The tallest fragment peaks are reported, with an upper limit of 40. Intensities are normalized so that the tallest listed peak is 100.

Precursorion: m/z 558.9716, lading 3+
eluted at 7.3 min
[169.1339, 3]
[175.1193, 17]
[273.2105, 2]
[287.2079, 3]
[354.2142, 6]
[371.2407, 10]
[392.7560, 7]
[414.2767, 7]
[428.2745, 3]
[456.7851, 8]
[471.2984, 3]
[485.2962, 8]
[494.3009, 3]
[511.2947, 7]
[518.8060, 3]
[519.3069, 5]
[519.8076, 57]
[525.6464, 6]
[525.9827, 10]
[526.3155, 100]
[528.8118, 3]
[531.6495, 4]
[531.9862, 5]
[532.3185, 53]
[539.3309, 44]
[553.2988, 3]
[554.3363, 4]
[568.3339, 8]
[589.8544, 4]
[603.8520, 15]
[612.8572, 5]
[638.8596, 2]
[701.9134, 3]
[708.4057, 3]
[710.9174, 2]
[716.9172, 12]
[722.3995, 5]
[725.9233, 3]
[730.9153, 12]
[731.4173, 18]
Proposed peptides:
1) (itraq4)-RK(itraq4)PNAGGS(ph)PAPVR	99%
PTMs: an iTRAQ 4-plex tag on the N-terminus, an iTRAQ 4-plex tag on K2 and phosphorylation on S8
Theoretical neutral mass: 1673.8970 Da
Mass error: -2.4 ppm
Explained intensity: 62%
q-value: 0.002
Taxon: Homo sapiens
Order taken from the database: R1-K2, P3-N4, P9-A10, P11-V12
Explained peaks:
- y1, 175.12
- b2(2+), 287.21
- y3-NH3, 354.21
- y3, 371.24
- b4(2+), 392.76
- b5(2+), 428.27
- b6(2+), 456.79
- b7(2+), 485.30
- b8-H3PO4(2+), 519.81
- parent-H3PO4(3+), 526.32
- y5, 539.33
- parent-NH3(3+), 553.30
- b9-H3PO4(2+), 568.33
- b10-H3PO4(2+), 603.85
- b12-H3PO4(2+), 701.91
- y8-H3PO4, 722.40

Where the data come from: The sample comes from Homo sapiens. Quantitative phosphoproteomics comparing a metastatic clone of the colorectal cancer cell line HCT116 with its non-metastatic parent clone. IMAC phosphopeptide enrichment, iTRAQ labelling (metastatic 116/117, parent 114/115), SCX fractionation, reversed-phase LC-MS/MS on LTQ Orbitrap Velos with HCD or CID fragmentation. The proteins underwent trypsin digestion. Data acquired on LTQ Orbitrap Velos.